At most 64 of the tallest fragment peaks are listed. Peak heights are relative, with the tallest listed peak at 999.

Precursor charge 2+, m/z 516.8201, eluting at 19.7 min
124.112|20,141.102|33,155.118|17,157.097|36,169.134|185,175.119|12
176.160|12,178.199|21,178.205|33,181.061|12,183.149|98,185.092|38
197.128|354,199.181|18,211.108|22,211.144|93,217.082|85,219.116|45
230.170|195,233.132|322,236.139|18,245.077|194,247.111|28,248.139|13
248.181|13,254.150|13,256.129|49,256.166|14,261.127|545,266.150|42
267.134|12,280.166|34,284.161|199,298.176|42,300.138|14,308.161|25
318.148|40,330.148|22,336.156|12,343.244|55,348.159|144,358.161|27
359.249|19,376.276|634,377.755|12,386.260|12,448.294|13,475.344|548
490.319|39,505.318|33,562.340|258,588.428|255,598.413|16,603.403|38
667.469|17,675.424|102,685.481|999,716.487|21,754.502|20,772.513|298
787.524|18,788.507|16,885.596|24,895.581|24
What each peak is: {"376.276": "y1", "475.344": "y2", "588.428": "y3", "685.481": "y4", "343.244": "y4^2", "772.513": "y5", "885.596": "y6", "261.127": "b2", "348.159": "b3", "359.249": "y1-17", "667.469": "y4-18", "754.502": "y5-18", "377.755": "y5-18^2", "197.128": "b2-64", "284.161": "b3-64", "330.148": "b3-18", "233.132": "a2", "157.097": "int(SP-28)", "183.149": "int(PL-28)", "185.092": "int(SP)", "211.144": "int(PL)", "280.166": "int(LSP-18)", "298.176": "int(LSP)", "230.170": "whole tag"}
Proposed peptides:
  M(ox)LSPLVK(tmt) 0.99
Mods: oxidation on M1 and a TMT 6/10/11-plex tag on K7; Elemental formula: C44[13C]4H86N9[15N]O12S; Calculated monoisotopic mass: 1031.6252 Da; From protein: Phosphopantothenate--cysteine ligase (Ppcs, Q8VDG5); Measured neutral mass: 1031.626 Da; Residues the ladder does not order: none

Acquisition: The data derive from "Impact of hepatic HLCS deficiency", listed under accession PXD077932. The sample under study is from Mus musculus. Sample details: run type: fraction series; material: liver; genotype: Hlcs floxed; time: 24 h fasted; tmt mix: eGFP-injected control and iCre-injected Hlcs liver knockout; fraction: 1. Cleaved with trypsin. The peptide ions were fragmented by HCD; the mass spectrometer was Orbitrap Fusion Lumos.